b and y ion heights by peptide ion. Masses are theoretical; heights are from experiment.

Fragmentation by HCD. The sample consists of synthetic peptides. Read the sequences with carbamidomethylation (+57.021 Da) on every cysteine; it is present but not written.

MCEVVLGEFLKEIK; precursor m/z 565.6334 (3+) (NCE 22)
1) [147.113, 3%] [y1+]
2) [260.197, 17%] [y2+]
3) [292.078, 30%] [b2+]
4) [389.239, 4%] [y3+]
5) [389.247, 4%] [y6++]
6) [421.121, 10%] [b3+]
7) [453.768, 1%] [y7++]
8) [482.279, 6%] [y8++]
9) [517.334, 2%] [y4+]
10) [520.189, 6%] [b4+]
11) [538.821, 9%] [y9++]
12) [588.355, 19%] [y10++]
13) [619.258, 5%] [b5+]
14) [630.419, 2%] [y5+]
15) [637.890, 22%] [y11++]
16) [653.830, 1%] [b11++]
17) [702.411, 100%] [y12++]
18) [718.352, 15%] [b12++]
19) [732.342, 2%] [b6+]
20) [774.894, 1%] [b13++]
21) [777.487, 2%] [y6+]
22) [782.426, 82%] [y13++]
23) [789.363, 1%] [b7+]
24) [918.406, 2%] [b8+]
25) [963.551, 4%] [y8+]
26) [1076.635, 2%] [y9+]
27) [1178.558, 1%] [b10+]

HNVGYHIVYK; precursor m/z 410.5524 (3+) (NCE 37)
1) [147.113, 65%] [y1+]
2) [252.109, 57%] [b2+]
3) [310.176, 51%] [y2+]
4) [330.197, 5%] [y5++]
5) [351.178, 13%] [b3+]
6) [354.664, 82%] [b6++]
7) [408.199, 34%] [b4+]
8) [409.245, 12%] [y3+]
9) [411.206, 9%] [b7++]
10) [440.240, 3%] [y7++]
11) [522.329, 9%] [y4+]
12) [571.262, 100%] [b5+]
13) [659.388, 4%] [y5+]
14) [708.321, 46%] [b6+]

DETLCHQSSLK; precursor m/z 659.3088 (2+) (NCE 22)
1) [147.113, 25%] [y1+]
2) [245.077, 22%] [b2+]
3) [260.197, 9%] [y2+]
4) [346.124, 36%] [b3+]
5) [347.229, 11%] [y3+]
6) [430.208, 7%] [y7++]
7) [434.261, 20%] [y4+]
8) [459.209, 11%] [b4+]
9) [486.750, 20%] [y8++]
10) [529.714, 2%] [b9++]
11) [537.274, 100%] [y9++]
12) [562.320, 21%] [y5+]
13) [601.795, 56%] [y10++]
14) [619.239, 6%] [b5+]
15) [699.378, 42%] [y6+]
16) [756.298, 12%] [b6+]
17) [859.409, 56%] [y7+]
18) [884.357, 12%] [b7+]
19) [971.389, 8%] [b8+]
20) [972.493, 16%] [y8+]
21) [1058.421, 8%] [b9+]
22) [1073.541, 12%] [y9+]
23) [1171.505, 15%] [b10+]

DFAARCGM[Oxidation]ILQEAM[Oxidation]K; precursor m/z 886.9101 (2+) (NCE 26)
1) [147.113, 24%] [y1+]
2) [294.148, 80%] [y2+]
3) [365.185, 64%] [y3+]
4) [494.228, 33%] [y4+]
5) [622.286, 66%] [y5+]
6) [704.821, 24%] [b12++]
7) [735.371, 31%] [y6+]
8) [740.340, 22%] [b13++]
9) [829.397, 100%] [y14++]
10) [1038.450, 32%] [b9+]
11) [1151.534, 64%] [b10+]
12) [1279.592, 21%] [b11+]

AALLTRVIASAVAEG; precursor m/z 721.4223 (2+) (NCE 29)
1) [143.081, 3%] [b2+]
2) [205.082, 26%] [y2+]
3) [256.166, 13%] [b3+]
4) [276.119, 42%] [y3+]
5) [369.250, 5%] [b4+]
6) [375.187, 9%] [y4+]
7) [419.779, 11%] [b8++]
8) [446.225, 4%] [y5+]
9) [455.298, 17%] [b9++]
10) [470.297, 3%] [b5+]
11) [498.814, 27%] [b10++]
12) [533.257, 4%] [y6+]
13) [534.332, 34%] [b11++]
14) [583.866, 29%] [b12++]
15) [604.294, 4%] [y7+]
16) [619.385, 10%] [b13++]
17) [626.398, 6%] [b6+]
18) [683.906, 2%] [b14++]
19) [717.378, 1%] [y8+]
20) [725.467, 14%] [b7+]
21) [838.551, 48%] [b8+]
22) [909.588, 35%] [b9+]
23) [996.620, 22%] [b10+]
24) [1067.657, 100%] [b11+]
25) [1073.595, 5%] [y11+]
26) [1166.726, 77%] [b12+]
27) [1186.679, 2%] [y12+]
28) [1237.763, 41%] [b13+]

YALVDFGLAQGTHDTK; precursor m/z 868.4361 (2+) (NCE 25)
1) [147.113, 4%] [y1+]
2) [235.108, 34%] [b2+]
3) [248.160, 32%] [y2+]
4) [348.192, 65%] [b3+]
5) [363.187, 11%] [y3+]
6) [447.260, 24%] [b4+]
7) [500.246, 15%] [y4+]
8) [562.287, 27%] [b5+]
9) [645.310, 16%] [y12++]
10) [658.315, 34%] [y6+]
11) [694.844, 43%] [y13++]
12) [709.356, 11%] [b6+]
13) [751.386, 71%] [y14++]
14) [766.377, 13%] [b7+]
15) [786.374, 24%] [y7+]
16) [786.904, 17%] [y15++]
17) [795.383, 4%] [b15++]
18) [857.411, 54%] [y8+]
19) [879.461, 13%] [b8+]
20) [950.498, 10%] [b9+]
21) [970.495, 16%] [y9+]
22) [1027.517, 80%] [y10+]
23) [1078.557, 9%] [b10+]
24) [1174.585, 60%] [y11+]
25) [1289.612, 100%] [y12+]
26) [1373.685, 4%] [b13+]
27) [1388.680, 27%] [y13+]
28) [1488.712, 30%] [b14+]

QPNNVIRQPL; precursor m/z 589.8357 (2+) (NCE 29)
1) [132.102, 17%] [y1+]
2) [226.119, 3%] [b2+]
3) [229.155, 75%] [y2+]
4) [357.213, 4%] [y3+]
5) [411.733, 7%] [b7++]
6) [513.314, 62%] [y4+]
7) [524.288, 12%] [b9++]
8) [525.806, 12%] [y9++]
9) [626.398, 100%] [y5+]
10) [725.467, 25%] [y6+]
11) [839.510, 13%] [y7+]
12) [950.517, 6%] [b8+]
13) [953.553, 37%] [y8+]
14) [1050.605, 3%] [y9+]

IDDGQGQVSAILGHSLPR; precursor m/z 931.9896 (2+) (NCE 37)
1) [229.118, 11%] [b2+]
2) [272.172, 44%] [y2+]
3) [344.145, 11%] [b3+]
4) [385.256, 17%] [y3+]
5) [472.288, 24%] [y4+]
6) [529.225, 11%] [b5+]
7) [609.347, 17%] [y5+]
8) [666.368, 58%] [y6+]
9) [779.452, 55%] [y7+]
10) [892.536, 35%] [y8+]
11) [963.573, 33%] [y9+]
12) [1050.605, 100%] [y10+]
13) [1149.674, 53%] [y11+]
14) [1277.732, 20%] [y12+]
15) [1334.754, 36%] [y13+]
16) [1478.723, 13%] [b15+]

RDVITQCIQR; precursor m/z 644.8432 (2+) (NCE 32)
1) [175.119, 100%] [y1+]
2) [272.135, 50%] [b2+]
3) [303.178, 10%] [y2+]
4) [357.201, 6%] [b6++]
5) [371.204, 12%] [b3+]
6) [416.262, 8%] [y3+]
7) [437.216, 11%] [b7++]
8) [484.288, 29%] [b4+]
9) [493.758, 1%] [b8++]
10) [576.292, 10%] [y4+]
11) [585.336, 17%] [b5+]
12) [704.351, 12%] [y5+]
13) [713.394, 31%] [b6+]
14) [805.398, 32%] [y6+]
15) [873.425, 33%] [b7+]
16) [918.483, 24%] [y7+]
17) [986.509, 26%] [b8+]
18) [1017.551, 45%] [y8+]
19) [1114.567, 37%] [b9+]
20) [1132.578, 42%] [y9+]

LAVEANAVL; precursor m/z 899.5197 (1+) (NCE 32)
1) [185.128, 44%] [b2+]
2) [231.170, 8%] [y2+]
3) [284.197, 38%] [b3+]
4) [413.239, 35%] [b4+]
5) [484.277, 28%] [b5+]
6) [598.320, 39%] [b6+]
7) [669.357, 100%] [b7+]
8) [768.425, 11%] [b8+]

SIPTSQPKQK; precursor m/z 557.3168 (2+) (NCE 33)
1) [147.113, 5%] [y1+]
2) [201.123, 7%] [b2+]
3) [408.732, 3%] [y7++]
4) [457.259, 100%] [y8++]
5) [486.256, 2%] [b5+]
6) [500.319, 20%] [y4+]
7) [715.410, 14%] [y6+]
8) [816.457, 22%] [y7+]
9) [913.510, 46%] [y8+]

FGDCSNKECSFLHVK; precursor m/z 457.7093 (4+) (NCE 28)
1) [147.113, 31%] [y1+]
2) [192.124, 8%] [y3++]
3) [205.097, 26%] [b2+]
4) [215.136, 4%] [y5+++]
5) [246.181, 27%] [y2+]
6) [248.666, 6%] [y4++]
7) [320.124, 11%] [b3+]
8) [322.200, 9%] [y5++]
9) [365.716, 7%] [y6++]
10) [383.240, 45%] [y3+]
11) [405.166, 2%] [b7++]
12) [421.217, 3%] [y10+++]
13) [445.731, 16%] [y7++]
14) [450.227, 5%] [y11+++]
15) [469.687, 8%] [b8++]
16) [480.155, 6%] [b4+]
17) [496.324, 67%] [y4+]
18) [503.571, 67%] [y12+++]
19) [510.253, 6%] [y8++]
20) [528.219, 4%] [b13+++]
21) [541.913, 26%] [y13+++]
22) [549.703, 6%] [b9++]
23) [560.920, 64%] [y14+++]
24) [567.187, 2%] [b5+]
25) [574.300, 24%] [y9++]
26) [593.219, 3%] [b10++]
27) [631.322, 35%] [y10++]
28) [643.393, 32%] [y5+]
29) [674.838, 100%] [y11++]
30) [681.230, 3%] [b6+]
31) [730.425, 40%] [y6+]
32) [754.853, 68%] [y12++]
33) [809.325, 2%] [b7+]
34) [890.455, 17%] [y7+]
35) [938.367, 3%] [b8+]
36) [1019.498, 10%] [y8+]
37) [1147.593, 2%] [y9+]
38) [1185.430, 2%] [b10+]